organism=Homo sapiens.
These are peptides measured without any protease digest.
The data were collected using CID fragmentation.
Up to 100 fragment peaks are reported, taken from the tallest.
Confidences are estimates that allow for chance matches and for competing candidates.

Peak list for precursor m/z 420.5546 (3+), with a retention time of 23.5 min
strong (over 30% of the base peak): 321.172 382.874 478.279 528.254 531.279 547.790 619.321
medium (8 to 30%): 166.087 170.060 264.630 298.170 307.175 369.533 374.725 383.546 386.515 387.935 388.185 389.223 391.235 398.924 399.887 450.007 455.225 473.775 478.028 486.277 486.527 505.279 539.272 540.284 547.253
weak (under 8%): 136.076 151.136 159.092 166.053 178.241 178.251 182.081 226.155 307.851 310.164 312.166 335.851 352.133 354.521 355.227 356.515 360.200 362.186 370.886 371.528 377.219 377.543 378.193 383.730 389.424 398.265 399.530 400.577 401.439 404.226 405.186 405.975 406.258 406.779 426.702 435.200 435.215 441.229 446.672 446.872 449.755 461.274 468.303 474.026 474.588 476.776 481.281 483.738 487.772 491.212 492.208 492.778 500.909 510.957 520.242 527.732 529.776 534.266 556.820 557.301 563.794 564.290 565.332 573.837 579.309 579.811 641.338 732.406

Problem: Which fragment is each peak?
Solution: [(166.087, "y1 +F"), (391.235, "y3 +PK"), (505.279, "y4 +N"), (619.321, "y5 +N"), (310.164, "y5++"), (732.406, "y6 +I"), (528.254, "b4"), (264.630, "b4++"), (641.338, "b5 +I"), (321.172, "b5++"), (378.193, "b6++ +N"), (435.215, "b7++ +N"), (483.738, "b8++ +P"), (547.790, "b9++ +K"), (312.166, "b5-H2O++"), (426.702, "b7-NH3++"), (539.272, "b9-NH3++")]

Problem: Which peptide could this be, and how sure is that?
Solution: RQNEINNPKF
Estimated confidence: 0.99
Runners-up: none close

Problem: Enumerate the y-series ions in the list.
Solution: y1, y3, y4, y5 and y6.

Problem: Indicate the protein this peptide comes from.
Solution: Splicing factor 3A subunit 1 (SF3A1, Q15459), residues 72 to 81.

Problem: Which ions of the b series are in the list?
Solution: b4, b5, b6, b7, b8 and b9.

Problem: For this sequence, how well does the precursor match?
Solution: The expected m/z is 420.5546, making the error +0.1 ppm.